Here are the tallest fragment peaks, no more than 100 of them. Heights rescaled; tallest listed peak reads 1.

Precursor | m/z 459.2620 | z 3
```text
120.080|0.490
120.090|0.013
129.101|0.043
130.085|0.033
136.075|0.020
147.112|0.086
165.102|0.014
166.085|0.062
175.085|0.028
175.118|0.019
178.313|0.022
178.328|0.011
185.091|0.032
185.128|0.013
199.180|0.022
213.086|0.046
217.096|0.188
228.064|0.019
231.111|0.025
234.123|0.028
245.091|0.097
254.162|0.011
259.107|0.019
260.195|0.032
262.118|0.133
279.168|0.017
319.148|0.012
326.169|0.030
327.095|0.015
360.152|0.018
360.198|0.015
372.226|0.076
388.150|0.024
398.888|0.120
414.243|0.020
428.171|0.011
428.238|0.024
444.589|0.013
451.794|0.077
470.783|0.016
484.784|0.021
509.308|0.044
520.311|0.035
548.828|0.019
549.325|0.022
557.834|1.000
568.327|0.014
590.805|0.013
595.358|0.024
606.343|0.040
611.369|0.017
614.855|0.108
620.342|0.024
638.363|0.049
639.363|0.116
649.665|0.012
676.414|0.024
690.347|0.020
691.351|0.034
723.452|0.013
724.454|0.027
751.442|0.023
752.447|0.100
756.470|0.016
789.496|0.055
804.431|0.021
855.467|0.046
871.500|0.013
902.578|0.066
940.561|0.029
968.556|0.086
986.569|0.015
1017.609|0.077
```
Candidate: FNPDLLRPYLK
Match confidence: 0.99
Elemental formula: C66H102N16O16; Monoisotopic mass: 1374.7660 Da; Matched intensity: 64%; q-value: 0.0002; Order not fixed by the main ion series: P8-Y9
Fragment matches:
- imm(F), 120.080
- y(1)-H2O, 129.101
- y(1)-NH3, 130.085
- imm(Y), 136.075
- y(1), 147.112
- internal PD-CO, 185.091
- internal PD, 213.086
- a(2), 234.123
- b(2)-NH3, 245.091
- internal RP, 254.162
- y(2), 260.195
- b(2), 262.118
- internal PDL, 326.169
- y(9)+++, 372.226
- y(7)++, 451.794
- y(8)++, 509.308
- y(4), 520.311
- y(9)-H2O++, 548.828
- y(9)-NH3++, 549.325
- y(9)++, 557.834
- internal PDLLR, 595.358
- y(10)++, 614.855
- y(5), 676.414
- y(6), 789.496
- y(7), 902.578
- y(8), 1017.609

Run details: Species listed for the study: Yarrowia lipolytica and Rhodotorula toruloides. Sample details: strain: IFO0880; material: cells; method: label-free data-dependent acquisition, Orbitrap Fusion Lumos. Enzyme: trypsin. Fragmentation mode: HCD.